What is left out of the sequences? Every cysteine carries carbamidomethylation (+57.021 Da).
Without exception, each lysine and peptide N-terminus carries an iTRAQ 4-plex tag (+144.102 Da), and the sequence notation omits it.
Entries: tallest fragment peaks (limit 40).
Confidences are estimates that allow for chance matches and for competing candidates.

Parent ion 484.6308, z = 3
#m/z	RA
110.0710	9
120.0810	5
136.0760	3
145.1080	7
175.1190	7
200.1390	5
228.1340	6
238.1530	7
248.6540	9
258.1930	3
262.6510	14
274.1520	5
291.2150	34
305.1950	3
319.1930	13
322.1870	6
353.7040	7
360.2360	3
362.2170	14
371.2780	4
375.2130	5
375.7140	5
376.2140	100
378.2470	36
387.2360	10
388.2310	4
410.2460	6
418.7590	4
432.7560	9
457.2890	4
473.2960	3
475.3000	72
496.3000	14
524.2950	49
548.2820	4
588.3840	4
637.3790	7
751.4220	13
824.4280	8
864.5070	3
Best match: ELHINLIPSK (99%)
Modified residues: only the fixed ones; Precursor mass error: -3.1 ppm; Explained intensity: 81%; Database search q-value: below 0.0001; Protein match: Heat shock protein HSP 90-alpha (Hsp90aa1, P07901); Species: Mus musculus
Identified fragments: 110.0710 immonium H, 145.1080 cleaved tag, 200.1390 IN-28 internal, 228.1340 IN internal, 238.1530 y3(2+), 262.6510 b3(2+), 274.1520 b1, 291.2150 y1, 319.1930 b4(2+), 360.2360 y2-18, 376.2140 b5(2+), 378.2470 y2, 387.2360 b2, 432.7560 b6(2+), 457.2890 y3-18, 475.3000 y3, 496.3000 a3, 524.2950 b3, 588.3840 y4, 637.3790 b4, 751.4220 b5, 864.5070 b6

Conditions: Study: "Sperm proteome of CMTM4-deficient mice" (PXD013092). Organism(s): Mus musculus. The digesting enzyme was trypsin. Analysis was carried out on Q Exactive.